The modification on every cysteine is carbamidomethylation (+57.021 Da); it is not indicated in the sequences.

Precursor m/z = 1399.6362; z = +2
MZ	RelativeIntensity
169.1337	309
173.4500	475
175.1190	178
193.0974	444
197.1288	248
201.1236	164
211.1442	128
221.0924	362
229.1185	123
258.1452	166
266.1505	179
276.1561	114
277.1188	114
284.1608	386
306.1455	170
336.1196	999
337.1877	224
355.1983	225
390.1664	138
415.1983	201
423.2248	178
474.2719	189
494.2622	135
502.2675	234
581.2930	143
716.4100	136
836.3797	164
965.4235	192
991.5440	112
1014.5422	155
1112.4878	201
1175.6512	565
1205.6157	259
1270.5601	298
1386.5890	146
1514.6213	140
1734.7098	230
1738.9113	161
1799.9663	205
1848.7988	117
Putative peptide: GYDLPVSAFLGYEDGTFENGTAAFEK 60%
Measured neutral mass: 2797.258 Da
Ions assigned: b3 (336.1196), a2 (193.0974), PVS internal (284.1608), b2 (221.0924), PVSAF internal (502.2675), PVSA internal (355.1983), PVS-H2O internal (266.1505), y3 (423.2248), SAF internal (306.1455), y2-H2O (258.1452), y4 (494.2622), y2 (276.1561)

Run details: Organism: Fusobacterium nucleatum subsp. nucleatum ATCC 23726. The digesting enzyme was trypsin. Mass spectrometer: Orbitrap Fusion. Fragmentation method: HCD.